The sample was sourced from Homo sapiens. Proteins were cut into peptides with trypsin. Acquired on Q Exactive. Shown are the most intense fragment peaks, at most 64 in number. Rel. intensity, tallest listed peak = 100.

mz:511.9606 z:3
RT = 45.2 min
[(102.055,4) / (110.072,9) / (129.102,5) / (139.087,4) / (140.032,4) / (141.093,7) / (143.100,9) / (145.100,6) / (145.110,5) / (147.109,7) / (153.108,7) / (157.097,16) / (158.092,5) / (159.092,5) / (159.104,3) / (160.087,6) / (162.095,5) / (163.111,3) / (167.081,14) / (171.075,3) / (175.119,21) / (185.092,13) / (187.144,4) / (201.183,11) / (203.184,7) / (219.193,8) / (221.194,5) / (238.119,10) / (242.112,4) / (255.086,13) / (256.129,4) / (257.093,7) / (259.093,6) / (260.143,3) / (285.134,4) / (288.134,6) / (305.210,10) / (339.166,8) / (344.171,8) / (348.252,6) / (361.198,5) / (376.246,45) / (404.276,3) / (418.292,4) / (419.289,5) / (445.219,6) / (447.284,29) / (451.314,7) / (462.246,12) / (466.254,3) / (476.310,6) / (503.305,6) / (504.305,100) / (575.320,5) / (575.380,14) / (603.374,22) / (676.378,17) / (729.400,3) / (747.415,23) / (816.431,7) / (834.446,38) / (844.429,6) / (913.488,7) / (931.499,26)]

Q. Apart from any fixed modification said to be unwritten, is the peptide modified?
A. Yes: an iTRAQ 8-plex tag on the N-terminus.

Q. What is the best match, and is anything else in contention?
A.
- (+304.21)-AAGVPSATITWR [0.99]

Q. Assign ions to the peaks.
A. 504.305 -> b_3, 376.246 -> b_1, 834.446 -> y_7, 447.284 -> b_2, 931.499 -> y_8, 747.415 -> y_6, 603.374 -> b_4, 175.119 -> y_1, 676.378 -> y_5, 157.097 -> internal GV, 575.380 -> a_4, 167.081 -> internal PS-H2O, 185.092 -> internal PS, 462.246 -> y_3, 305.210 -> intact tag, 238.119 -> internal PSA-H2O, 344.171 -> y_2-NH3, 816.431 -> y_7-H2O, 913.488 -> y_8-H2O, 348.252 -> a_1, 445.219 -> y_3-NH3, 476.310 -> a_3, 288.134 -> internal TW, 361.198 -> y_2, 419.289 -> a_2, 158.092 -> y_1-NH3, 159.092 -> W immonium, 129.102 -> internal GV-CO, 256.129 -> internal PSA, 729.400 -> y_6-H2O, 466.254 -> y_8^2

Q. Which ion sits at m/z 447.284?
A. m/z 447.284 is due to b_2, that is, the first 2 residues (AA), charge 1+.

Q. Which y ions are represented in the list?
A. y1, y2, y3, y5, y6, y7 and y8.